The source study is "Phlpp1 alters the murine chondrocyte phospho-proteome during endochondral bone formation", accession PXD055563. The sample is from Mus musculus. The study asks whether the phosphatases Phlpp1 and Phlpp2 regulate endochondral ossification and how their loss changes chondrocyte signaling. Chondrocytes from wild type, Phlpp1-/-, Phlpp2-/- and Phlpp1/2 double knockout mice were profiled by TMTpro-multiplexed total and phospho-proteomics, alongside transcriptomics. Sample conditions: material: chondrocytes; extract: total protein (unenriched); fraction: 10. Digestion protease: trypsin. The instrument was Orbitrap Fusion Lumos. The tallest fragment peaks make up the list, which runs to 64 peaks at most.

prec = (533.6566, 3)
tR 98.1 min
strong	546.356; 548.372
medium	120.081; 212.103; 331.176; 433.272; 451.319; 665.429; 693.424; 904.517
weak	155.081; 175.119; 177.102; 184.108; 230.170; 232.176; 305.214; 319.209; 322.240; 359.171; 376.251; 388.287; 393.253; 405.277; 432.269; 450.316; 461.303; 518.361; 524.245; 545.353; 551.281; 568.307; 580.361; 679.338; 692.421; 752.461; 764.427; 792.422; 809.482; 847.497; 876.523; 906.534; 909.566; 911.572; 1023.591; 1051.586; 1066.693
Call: (tmtpro)-QLFPGGFPK(tmtpro)
Certainty: 0.99
Modifications: a TMTpro tag on the N-terminus and a TMTpro tag on K9; Elemental formula: C65[13C]14H121N13[15N]4O17; Bonds covered: 8 of 8; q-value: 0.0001; Taxon: Mus musculus; Residues the ladder does not order: none
Peak annotations: 120.081 immonium F, 155.081 int. PG, 212.103 int. PGG, 305.214 cleaved tag, 359.171 int. FPGG, 405.277 a1+, 433.272 b1+, 451.319 y1+, 518.361 a2+, 546.356 b2+, 548.372 y2+, 665.429 a3+, 693.424 b3+, 752.461 y4+, 809.482 y5+, 847.497 b5+, 876.523 a6+, 904.517 b6+, 906.534 y6+, 1023.591 a7+, 1051.586 b7+